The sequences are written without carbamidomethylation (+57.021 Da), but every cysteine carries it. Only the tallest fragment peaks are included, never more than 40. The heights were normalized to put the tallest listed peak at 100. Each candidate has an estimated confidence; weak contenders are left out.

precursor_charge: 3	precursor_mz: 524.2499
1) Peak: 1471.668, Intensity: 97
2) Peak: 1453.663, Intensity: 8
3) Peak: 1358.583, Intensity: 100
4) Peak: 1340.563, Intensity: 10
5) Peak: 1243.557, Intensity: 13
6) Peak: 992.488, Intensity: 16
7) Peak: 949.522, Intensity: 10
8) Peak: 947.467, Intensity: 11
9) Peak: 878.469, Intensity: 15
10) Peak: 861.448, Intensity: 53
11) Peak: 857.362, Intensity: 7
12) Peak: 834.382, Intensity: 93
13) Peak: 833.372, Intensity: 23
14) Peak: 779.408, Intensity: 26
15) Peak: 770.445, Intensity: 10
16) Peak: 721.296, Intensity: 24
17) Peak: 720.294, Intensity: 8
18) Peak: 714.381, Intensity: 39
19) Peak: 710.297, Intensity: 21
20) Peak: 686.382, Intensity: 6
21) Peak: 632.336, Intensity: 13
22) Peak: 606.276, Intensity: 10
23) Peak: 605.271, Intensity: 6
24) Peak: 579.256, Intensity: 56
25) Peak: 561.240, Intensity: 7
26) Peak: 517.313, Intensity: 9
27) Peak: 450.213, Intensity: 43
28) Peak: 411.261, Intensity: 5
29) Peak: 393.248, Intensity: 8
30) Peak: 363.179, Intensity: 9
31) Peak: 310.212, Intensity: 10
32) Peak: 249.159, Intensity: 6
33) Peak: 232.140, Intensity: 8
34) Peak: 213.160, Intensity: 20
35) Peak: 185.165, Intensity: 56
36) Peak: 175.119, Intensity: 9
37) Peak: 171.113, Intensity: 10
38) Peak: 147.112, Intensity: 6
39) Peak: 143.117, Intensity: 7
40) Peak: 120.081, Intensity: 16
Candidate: VLDRTEFMESMGR (99%)
Modified residues: none
Chemical formula: C65H107N19O22S2
Theoretical neutral mass: 1569.7279 Da
Intensity explained: 66%
Backbone bonds with an ion: 10 of 12
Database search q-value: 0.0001
Source protein: LOW QUALITY PROTEIN: patronin-like (LOC113493110, A0A7E5VEM0)
Position in protein: 1419-1431
Organism: Trichoplusia ni
Precursor neutral mass: 1569.728 Da
Order not fixed by the main ion series: R4-E6
Ions assigned: 120.08 -> Imm-F | 175.12 -> y1 | 185.17 -> a2 | 213.16 -> b2 | 232.14 -> y2 | 363.18 -> y3 | 450.21 -> y4 | 561.24 -> y5-H2O | 579.26 -> y5 | 686.38 -> a6 | 710.30 -> y6 | 714.38 -> b6 | 857.36 -> y7 | 861.45 -> b7 | 992.49 -> b8 | 1243.56 -> y10 | 1340.56 -> y11-H2O | 1358.58 -> y11 | 1453.66 -> y12-H2O | 1471.67 -> y12

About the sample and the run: Species listed for the study: Spodoptera frugiperda and Trichoplusia ni. Conditions of this sample: strain: High Five; material: cells; extract: tryptic peptides, high pH reversed-phase prefractionated; method: MaxQuant Andromeda peak list, HCD FTMS. The protein sample was treated with trypsin for digestion. Note that fragments of known charge are reported as if singly charged.